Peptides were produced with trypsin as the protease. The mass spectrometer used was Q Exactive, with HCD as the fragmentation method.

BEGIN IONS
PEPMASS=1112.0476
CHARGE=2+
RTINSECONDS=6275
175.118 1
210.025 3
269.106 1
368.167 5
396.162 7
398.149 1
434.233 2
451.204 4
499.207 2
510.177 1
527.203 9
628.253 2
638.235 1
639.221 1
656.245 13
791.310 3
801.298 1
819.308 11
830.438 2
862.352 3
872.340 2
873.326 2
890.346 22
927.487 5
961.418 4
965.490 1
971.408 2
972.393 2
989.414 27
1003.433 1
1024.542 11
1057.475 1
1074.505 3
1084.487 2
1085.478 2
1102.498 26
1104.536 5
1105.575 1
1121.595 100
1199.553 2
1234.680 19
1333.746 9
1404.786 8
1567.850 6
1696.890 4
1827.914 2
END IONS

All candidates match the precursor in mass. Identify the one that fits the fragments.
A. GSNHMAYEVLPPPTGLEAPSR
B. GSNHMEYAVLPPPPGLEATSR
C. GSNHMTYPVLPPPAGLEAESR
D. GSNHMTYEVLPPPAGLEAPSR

B: GSNHMEYAVLPPPPGLEATSR. Count the b and y ions that match: 15 for A, 19 for B, 7 for C and 7 for D.

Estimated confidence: almost certain, 99%
Fragment ions: y1 = 175.118, y4 = 434.233, y8 = 830.438, y9 = 927.487, y10 = 1024.542, y11 = 1121.595, y12 = 1234.680, y13 = 1333.746, y14 = 1404.786, y15 = 1567.850, y16 = 1696.890, b4 = 396.162, b5 = 527.203, b6 = 656.245, b7 = 819.308, b8 = 890.346, b9 = 989.414, b10 = 1102.498, b11 = 1199.553, b5-NH3 = 510.177, b6-H2O = 638.235, b6-NH3 = 639.221, b7-H2O = 801.298, b8-H2O = 872.340, b8-NH3 = 873.326, b9-H2O = 971.408, b9-NH3 = 972.393, b10-H2O = 1084.487, b10-NH3 = 1085.478, a4 = 368.167, a5 = 499.207, a6 = 628.253, a7 = 791.310, a8 = 862.352, a9 = 961.418, a10 = 1074.505, internal HM = 269.106, internal HME = 398.149